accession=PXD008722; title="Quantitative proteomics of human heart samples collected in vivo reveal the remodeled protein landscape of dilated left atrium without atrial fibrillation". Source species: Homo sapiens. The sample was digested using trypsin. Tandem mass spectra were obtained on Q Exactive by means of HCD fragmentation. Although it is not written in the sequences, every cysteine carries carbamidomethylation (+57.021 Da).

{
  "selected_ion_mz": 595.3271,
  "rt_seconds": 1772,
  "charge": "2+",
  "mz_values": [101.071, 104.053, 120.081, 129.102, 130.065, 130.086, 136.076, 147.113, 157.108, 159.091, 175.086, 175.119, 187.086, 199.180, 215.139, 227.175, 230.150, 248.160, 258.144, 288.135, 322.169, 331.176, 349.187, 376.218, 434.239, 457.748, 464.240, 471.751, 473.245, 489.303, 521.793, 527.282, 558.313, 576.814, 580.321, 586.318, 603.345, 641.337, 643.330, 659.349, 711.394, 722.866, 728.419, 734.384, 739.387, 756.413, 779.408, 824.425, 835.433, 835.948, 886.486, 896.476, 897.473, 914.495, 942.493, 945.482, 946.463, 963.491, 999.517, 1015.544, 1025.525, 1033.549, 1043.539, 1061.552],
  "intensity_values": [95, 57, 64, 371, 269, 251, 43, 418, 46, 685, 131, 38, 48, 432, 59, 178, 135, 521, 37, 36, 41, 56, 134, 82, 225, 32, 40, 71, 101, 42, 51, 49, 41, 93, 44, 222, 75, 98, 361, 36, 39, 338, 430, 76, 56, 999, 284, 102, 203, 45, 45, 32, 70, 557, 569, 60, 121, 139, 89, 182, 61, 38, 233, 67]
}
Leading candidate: RFGGPAGLWTK, 0.99
PTMs: none
Calculated mass: 1188.6404 Da
Precursor error: -0.6 ppm
Intensity explained: 59%
Bonds covered: 5 of 10
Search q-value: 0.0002
Neutral mass: 1188.640 Da
Stretches of unproven order: F2-G7
Fragment annotation:
* 120.081 = imm(F)
* 129.102 = y1-H2O
* 130.086 = y1-NH3
* 147.113 = y1
* 159.091 = imm(W)
* 230.150 = y2-H2O
* 248.160 = y2
* 288.135 = int(WT)
* 322.169 = b7++
* 434.239 = y3
* 471.751 = b9++
* 643.330 = b7
* 728.419 = a8
* 739.387 = b8-NH3
* 756.413 = b8
* 914.495 = a9
* 942.493 = b9
* 1015.544 = a10
* 1025.525 = b10-H2O
* 1033.549 = y10
* 1043.539 = b10